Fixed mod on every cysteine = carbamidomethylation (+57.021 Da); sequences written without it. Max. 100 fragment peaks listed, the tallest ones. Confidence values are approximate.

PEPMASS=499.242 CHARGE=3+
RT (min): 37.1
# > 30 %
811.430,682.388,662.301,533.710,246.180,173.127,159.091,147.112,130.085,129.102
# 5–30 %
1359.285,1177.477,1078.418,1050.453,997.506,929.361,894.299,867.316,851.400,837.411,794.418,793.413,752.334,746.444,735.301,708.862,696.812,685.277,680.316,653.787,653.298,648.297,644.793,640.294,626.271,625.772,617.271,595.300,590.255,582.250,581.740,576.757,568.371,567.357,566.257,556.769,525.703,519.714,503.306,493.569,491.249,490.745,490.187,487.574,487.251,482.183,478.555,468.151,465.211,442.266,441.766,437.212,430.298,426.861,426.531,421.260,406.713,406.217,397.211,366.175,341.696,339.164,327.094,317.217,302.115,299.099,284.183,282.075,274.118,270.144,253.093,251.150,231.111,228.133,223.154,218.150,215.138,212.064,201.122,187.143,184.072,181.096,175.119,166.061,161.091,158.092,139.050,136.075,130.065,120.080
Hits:
1. SLS[Dehydrated]NDWEDHLAVK [85%]
Chemical formula: C66H98N18O22
Calculated monoisotopic mass: 1494.7103 Da
Matched intensity: 61%
From protein: Heat shock protein 90 (hsp-90, Q18688)
Location: 286-298
Organism: Caenorhabditis elegans
Precursor neutral mass: 1494.704 Da
Peak annotations:
  129.102 y1-H2O
  130.085 y1-NH3
  147.112 y1
  159.091 W immonium
  166.061 int(S[Dehydrated]N-H2O)
  173.127 a2
  184.072 int(S[Dehydrated]N)
  201.122 b2
  223.154 int(HL-CO)
  246.180 y2
  251.150 int(HL)
  253.093 int(DH)
  270.144 b3
  284.183 y5++
  299.099 int(S[Dehydrated]ND)
  317.217 y3
  341.696 y6++
  366.175 b4-H2O
  397.211 y7-H2O++
  406.217 y7++
  430.298 y4
  437.212 int(DHLA)
  482.183 b5-NH3
  490.745 y8-NH3++
  491.249 y8-NH3++ isotope
  493.569 precursor-NH3+++
  533.710 b9++
  556.769 y9++
  567.357 y5
  581.740 b10-NH3++
  590.255 b10++
  625.772 b11++
  648.297 y11++
  682.388 y6
  793.413 y7-H2O
  811.430 y7
  929.361 b8
  997.506 y8

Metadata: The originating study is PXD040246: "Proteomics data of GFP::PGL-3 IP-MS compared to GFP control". Material from Caenorhabditis elegans was analysed. The sample was digested using trypsin. How were the spectra acquired? On Orbitrap Exploris 480, using HCD.